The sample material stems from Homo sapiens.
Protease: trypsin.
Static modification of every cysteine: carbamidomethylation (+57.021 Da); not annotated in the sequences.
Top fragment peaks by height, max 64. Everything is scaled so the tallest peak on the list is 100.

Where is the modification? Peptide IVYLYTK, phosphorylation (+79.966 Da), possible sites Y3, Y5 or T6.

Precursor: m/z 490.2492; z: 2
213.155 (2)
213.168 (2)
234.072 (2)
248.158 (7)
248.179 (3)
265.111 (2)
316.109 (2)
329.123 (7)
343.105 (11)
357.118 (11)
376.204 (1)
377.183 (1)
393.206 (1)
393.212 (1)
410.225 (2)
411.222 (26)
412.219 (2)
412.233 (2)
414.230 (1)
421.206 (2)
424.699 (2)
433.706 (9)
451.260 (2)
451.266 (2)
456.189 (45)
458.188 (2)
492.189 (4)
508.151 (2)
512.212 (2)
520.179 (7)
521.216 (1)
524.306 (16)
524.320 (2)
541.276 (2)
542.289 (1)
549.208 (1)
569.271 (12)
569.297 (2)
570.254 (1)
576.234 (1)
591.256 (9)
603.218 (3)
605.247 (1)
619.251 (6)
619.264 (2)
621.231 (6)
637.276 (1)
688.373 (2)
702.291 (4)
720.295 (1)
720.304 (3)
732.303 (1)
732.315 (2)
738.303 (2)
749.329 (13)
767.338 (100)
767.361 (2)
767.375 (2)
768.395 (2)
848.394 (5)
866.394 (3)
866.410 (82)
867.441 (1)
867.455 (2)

Y3 is the site: IVY(ph)LYTK. Supporting ion data: y3 at 411.222, b3 at 456.189 and y4 at 524.306. Fit: Y3, not Y5. The signal assigned to y3 at 411.222, b3 at 456.189 and y4 at 524.306 is compatible with Y3 and not with T6.

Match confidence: very high, 99%
Annotated peaks:
248.158	y2
411.222	y3
524.306	y4
767.338	y5
866.410	y6
433.706	y6^2+
456.189	b3
569.271	b4
393.212	y3-H2O
749.329	y5-H2O
848.394	y6-H2O
424.699	y6-H2O^2+
541.276	a4
329.123	internal Y(ph)L-CO
343.105	internal VY(ph)
357.118	internal Y(ph)L
520.179	internal Y(ph)LY
619.251	internal VY(ph)LY
621.231	internal Y(ph)LYT